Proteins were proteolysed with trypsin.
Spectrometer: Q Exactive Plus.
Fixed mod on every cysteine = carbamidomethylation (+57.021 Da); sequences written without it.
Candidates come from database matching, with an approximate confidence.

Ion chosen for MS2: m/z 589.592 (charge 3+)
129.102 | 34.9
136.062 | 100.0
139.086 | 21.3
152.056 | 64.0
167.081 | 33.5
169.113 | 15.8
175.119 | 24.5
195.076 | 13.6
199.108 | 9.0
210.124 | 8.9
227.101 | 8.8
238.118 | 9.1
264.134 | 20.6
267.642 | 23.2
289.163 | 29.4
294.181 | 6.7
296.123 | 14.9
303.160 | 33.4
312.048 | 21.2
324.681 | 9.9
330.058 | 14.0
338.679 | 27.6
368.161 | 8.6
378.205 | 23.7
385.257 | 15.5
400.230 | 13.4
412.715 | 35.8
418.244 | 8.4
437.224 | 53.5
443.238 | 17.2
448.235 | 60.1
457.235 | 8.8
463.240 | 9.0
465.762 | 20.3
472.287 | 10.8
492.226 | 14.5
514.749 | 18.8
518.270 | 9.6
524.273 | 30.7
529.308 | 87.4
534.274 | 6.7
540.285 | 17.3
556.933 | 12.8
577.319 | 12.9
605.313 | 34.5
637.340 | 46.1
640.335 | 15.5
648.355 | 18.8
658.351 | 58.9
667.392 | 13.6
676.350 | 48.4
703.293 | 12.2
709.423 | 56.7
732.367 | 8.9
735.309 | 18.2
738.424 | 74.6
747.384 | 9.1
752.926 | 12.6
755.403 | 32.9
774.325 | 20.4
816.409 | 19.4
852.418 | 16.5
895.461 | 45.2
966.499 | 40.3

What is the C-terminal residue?
Residue: arginine (R).

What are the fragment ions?
y(1)+ 175.119 | y(3)+ 385.257 | y(4)+ 472.287 | y(5)+ 529.308 | y(6)+ 658.351 | y(7)+ 755.403 | y(7)++ 378.205 | b(7)+ 703.293 | b(8)+ 774.325 | y(6)-H2O+ 640.335 | y(8)-H3PO4++ 412.715 | y(9)-H3PO4+ 895.461 | y(9)-H3PO4++ 448.235 | y(10)-H3PO4+ 966.499 | b(5)-H3PO4+ 437.224 | b(6)-H3PO4+ 534.274 | b(6)-H3PO4++ 267.642 | b(7)-H3PO4+ 605.313 | b(7)-H3PO4++ 303.160 | b(8)-H3PO4+ 676.350 | b(8)-H3PO4++ 338.679 | b(9)-H3PO4+ 747.384 | prec-H3PO4+++ 556.933 | PE-CO internal 199.108 | PE internal 227.101

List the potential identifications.
- GRGPS[Phospho]PAAAS[Phospho]PEGSPLR - 99%

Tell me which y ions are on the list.
y1, y3, y4, y5, y6 and y7.